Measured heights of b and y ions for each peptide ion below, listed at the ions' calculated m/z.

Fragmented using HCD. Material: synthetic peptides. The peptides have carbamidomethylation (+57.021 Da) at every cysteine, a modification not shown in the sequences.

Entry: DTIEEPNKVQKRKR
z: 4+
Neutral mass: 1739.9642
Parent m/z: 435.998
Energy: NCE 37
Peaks
(175.119 44) y1
(217.082 15) b2
(303.214 5) y2
(352.896 3) y8+++
(358.238 5) y5++
(385.247 33) y9+++
(407.772 24) y6++
(471.276 3) y11+++
(471.820 23) y7++
(508.970 5) y12+++
(528.841 34) y8++
(577.367 100) y9++
(641.889 30) y10++
(706.410 40) y11++
$$$$

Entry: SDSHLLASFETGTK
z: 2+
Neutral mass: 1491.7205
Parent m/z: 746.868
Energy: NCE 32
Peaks
(147.113 15) y1
(203.066 3) b2
(248.160 9) y2
(305.182 17) y3
(406.230 39) y4
(427.157 65) b4
(535.272 12) y5
(540.241 60) b5
(602.322 17) y11++
(645.838 19) y12++
(653.325 28) b6
(682.341 12) y6
(724.362 17) b7
(769.373 33) y7
(811.394 5) b8
(840.410 65) y8
(953.494 100) y9
(958.463 3) b9
(1066.578 51) y10
(1087.505 6) b10
(1203.637 3) y11
$$$$

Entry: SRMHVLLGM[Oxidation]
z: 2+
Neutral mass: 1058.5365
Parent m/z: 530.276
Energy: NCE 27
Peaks
(166.053 52) y1
(223.075 100) y2
(244.140 3) b2
(256.624 2) b4++
(306.158 24) b5++
(336.159 46) y3
(362.700 62) b6++
(375.181 4) b3
(419.242 42) b7++
(447.753 26) b8++
(449.243 23) y4
(512.240 29) b4
(548.311 6) y5
(611.308 58) b5
(685.370 3) y6
(724.392 84) b6
(816.411 2) y7
(837.476 76) b7
(894.498 32) b8
$$$$